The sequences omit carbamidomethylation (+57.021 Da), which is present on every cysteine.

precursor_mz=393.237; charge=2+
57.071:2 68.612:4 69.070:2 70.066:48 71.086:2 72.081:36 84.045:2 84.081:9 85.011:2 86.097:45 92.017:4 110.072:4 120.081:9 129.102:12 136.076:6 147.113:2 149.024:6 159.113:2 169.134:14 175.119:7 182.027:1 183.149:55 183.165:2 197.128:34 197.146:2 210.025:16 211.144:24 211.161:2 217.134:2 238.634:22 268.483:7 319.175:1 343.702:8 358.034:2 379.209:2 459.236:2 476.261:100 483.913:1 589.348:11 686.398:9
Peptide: VPIPFGR
Conf.: 99%
PTMs: none | Elemental formula: C38H60N10O8 | Explained intensity: 82% | Backbone bonds with an ion: 5 of 6 | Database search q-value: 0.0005 | Neutral mass: 784.459 Da | Residues the ladder does not order: F5-G6
Peaks accounted for: immonium P at 70.07, immonium V at 72.08, immonium L/I at 86.10, immonium F at 120.08, a2 at 169.13, y1 at 175.12, int PI-CO at 183.15, b2 at 197.13, int PI at 211.14, y4++ at 238.63, y6++ at 343.70, y3 at 379.21, y4-NH3 at 459.24, y4 at 476.26, y5 at 589.35, y6 at 686.40

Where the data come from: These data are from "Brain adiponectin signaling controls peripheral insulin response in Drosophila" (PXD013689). Sample origin: Drosophila melanogaster. Experimental condition: material: whole larvae lysate; extract: anti-Myc immunoprecipitation. Digestion was done with trypsin. Recorded on Q Exactive.